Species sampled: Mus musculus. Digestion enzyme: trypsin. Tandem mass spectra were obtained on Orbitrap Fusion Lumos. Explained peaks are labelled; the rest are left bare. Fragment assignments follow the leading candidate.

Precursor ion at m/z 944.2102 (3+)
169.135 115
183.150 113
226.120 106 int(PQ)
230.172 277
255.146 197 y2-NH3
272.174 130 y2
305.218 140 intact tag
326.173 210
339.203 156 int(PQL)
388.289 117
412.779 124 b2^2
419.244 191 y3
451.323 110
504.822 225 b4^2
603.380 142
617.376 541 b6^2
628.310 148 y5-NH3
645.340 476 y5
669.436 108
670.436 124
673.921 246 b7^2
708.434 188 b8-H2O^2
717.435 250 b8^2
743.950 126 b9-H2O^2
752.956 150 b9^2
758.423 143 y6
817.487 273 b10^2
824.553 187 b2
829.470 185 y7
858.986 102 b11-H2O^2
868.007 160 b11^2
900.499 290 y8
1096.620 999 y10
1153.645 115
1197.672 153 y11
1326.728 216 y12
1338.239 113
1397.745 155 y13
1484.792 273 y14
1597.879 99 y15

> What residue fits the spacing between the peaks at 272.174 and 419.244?
Here the gap is 147.070, a match for phenylalanine (F) with its residue mass of 147.068.

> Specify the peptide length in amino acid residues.
21 amino acid residues.

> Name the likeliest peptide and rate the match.
- [TMTpro]-SK[TMTpro]PSPQLSAETPVAALPEFPR, probability 0.99